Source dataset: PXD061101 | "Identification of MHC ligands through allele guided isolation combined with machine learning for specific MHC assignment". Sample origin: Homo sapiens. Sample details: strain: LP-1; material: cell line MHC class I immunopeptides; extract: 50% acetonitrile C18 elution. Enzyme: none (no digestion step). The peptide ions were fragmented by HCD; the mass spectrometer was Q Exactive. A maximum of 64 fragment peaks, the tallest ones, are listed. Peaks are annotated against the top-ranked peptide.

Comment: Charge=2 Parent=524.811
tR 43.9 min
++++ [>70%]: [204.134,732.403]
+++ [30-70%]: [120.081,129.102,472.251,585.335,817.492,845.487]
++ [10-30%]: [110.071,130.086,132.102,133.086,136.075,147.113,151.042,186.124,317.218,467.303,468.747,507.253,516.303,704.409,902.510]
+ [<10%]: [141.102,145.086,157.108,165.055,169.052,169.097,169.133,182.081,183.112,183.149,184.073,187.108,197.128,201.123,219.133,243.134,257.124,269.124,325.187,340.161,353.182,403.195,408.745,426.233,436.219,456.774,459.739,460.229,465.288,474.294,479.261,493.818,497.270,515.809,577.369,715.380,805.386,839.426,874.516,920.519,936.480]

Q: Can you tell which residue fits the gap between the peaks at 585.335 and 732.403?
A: Gap of 147.068 observed, consistent with residue mass 147.068 for phenylalanine (F).

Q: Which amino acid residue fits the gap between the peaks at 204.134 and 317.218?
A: It works out to 113.084, which fits leucine or isoleucine (L/I) (residue mass 113.084).

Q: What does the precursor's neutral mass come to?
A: 1047.607 Da, calculated as (m/z − 1.00728) × 2.

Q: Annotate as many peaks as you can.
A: 147.113: y1 +K | 204.134: y2 +G | 317.218: y3 +I | 577.369: y5 +LF | 472.251: b4 | 585.335: b5 +L | 732.403: b6 +F | 845.487: b7 +I | 902.510: b8 +G | 129.102: y1-H2O | 130.086: y1-NH3 | 186.124: y2-H2O | 187.108: y2-NH3 | 715.380: b6-NH3 | 704.409: a6 | 817.492: a7 | 874.516: a8 | 515.809: parent-H2O²⁺ | 183.112: VT-H2O internal | 201.123: VT internal | 120.081: imm F

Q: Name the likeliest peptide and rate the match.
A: RVTDLFIGK - confident

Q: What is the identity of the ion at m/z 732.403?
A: mz=732.403; ion=b6; description=the first 6 residues (RVTDLF), charge 1+

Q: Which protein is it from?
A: Rotatin (RTTN, Q86VV8), residues 803 to 811.

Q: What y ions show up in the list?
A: y1, y2, y3 and y5.